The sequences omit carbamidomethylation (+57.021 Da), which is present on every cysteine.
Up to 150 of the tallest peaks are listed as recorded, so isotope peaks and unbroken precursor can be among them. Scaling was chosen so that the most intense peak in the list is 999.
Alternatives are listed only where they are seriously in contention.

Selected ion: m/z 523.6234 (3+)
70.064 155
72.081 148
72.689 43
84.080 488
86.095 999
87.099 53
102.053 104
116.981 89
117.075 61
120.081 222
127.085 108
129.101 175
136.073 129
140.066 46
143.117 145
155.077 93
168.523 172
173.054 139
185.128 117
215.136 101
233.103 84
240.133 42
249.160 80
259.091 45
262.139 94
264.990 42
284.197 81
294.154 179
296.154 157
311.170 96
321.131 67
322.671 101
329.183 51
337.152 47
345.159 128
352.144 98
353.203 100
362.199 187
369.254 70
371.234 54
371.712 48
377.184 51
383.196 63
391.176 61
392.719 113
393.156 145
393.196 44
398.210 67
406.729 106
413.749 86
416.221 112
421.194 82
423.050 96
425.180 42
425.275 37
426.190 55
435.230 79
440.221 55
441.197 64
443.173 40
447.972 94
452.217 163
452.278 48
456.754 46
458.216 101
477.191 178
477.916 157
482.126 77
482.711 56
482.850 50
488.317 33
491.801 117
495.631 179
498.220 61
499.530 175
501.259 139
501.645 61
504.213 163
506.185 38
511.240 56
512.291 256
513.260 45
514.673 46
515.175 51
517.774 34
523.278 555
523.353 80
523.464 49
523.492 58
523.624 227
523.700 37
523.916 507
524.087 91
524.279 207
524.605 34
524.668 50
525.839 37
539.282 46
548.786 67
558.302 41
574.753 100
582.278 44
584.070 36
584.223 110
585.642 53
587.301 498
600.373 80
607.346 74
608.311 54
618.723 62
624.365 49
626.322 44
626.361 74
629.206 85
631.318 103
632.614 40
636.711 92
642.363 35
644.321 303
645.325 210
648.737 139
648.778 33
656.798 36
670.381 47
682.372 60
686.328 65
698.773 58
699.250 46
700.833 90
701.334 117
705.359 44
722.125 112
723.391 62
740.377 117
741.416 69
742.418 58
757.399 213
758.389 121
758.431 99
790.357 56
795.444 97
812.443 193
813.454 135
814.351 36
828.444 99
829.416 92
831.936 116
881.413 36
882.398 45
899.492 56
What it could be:
#1 EKEAVLAALGPVEDK (confident)
Molecular formula: C69H117N17O24; Error: +1.7 ppm; Matched intensity: 35%; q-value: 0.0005
Assignments: [(70.064, "imm(P)"), (72.081, "imm(V)"), (84.080, "imm(K-NH3)"), (86.095, "imm(L/I)"), (87.099, "imm(L/I)+i"), (102.053, "a(1)"), (129.101, "y(1)-H2O"), (240.133, "b(2)-H2O"), (262.139, "y(2)"), (284.197, "int. AVL"), (294.154, "y(5)²⁺"), (311.170, "int. KEA-H2O"), (322.671, "y(6)²⁺"), (329.183, "int. KEA"), (362.199, "b(7)-H2O²⁺"), (391.176, "y(3)"), (398.210, "b(8)-NH3²⁺"), (406.729, "b(8)²⁺"), (440.221, "b(4)-H2O"), (441.197, "b(4)-NH3"), (458.216, "b(4)"), (523.624, "p³⁺"), (539.282, "b(5)-H2O"), (587.301, "y(5)"), (626.322, "y(6)-H2O"), (644.321, "y(6)"), (645.325, "y(6)+i"), (670.381, "b(6)"), (723.391, "b(7)-H2O"), (740.377, "y(7)-NH3"), (741.416, "b(7)"), (742.418, "b(7)+i"), (757.399, "y(7)"), (812.443, "b(8)"), (828.444, "y(8)"), (899.492, "y(9)")]

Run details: In terms of species, the sample is from Haloferax mediterranei ATCC 33500. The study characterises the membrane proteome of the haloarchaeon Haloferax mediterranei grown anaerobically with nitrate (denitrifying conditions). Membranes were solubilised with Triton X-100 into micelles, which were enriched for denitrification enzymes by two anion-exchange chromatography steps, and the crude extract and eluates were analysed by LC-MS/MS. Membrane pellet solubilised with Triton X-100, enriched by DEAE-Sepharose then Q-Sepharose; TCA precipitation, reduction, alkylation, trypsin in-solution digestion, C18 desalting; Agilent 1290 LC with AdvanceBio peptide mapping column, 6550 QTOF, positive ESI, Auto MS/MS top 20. Conditions of this sample: strain: R-4 (ATCC 33500); material: membrane fraction (detergent micelles); genotype: wild type; treatment: anaerobic with 50 mM nitrate (denitrifying); time: 6 days anaerobic incubation; medium: 20% salt water with 0.5% yeast extract; extract: Triton X-100 solubilised membrane proteins; method: reversed-phase peptide LC, positive ESI QTOF, Auto MS/MS. Enzymatic digestion was performed using trypsin. Spectra were acquired by CID fragmentation.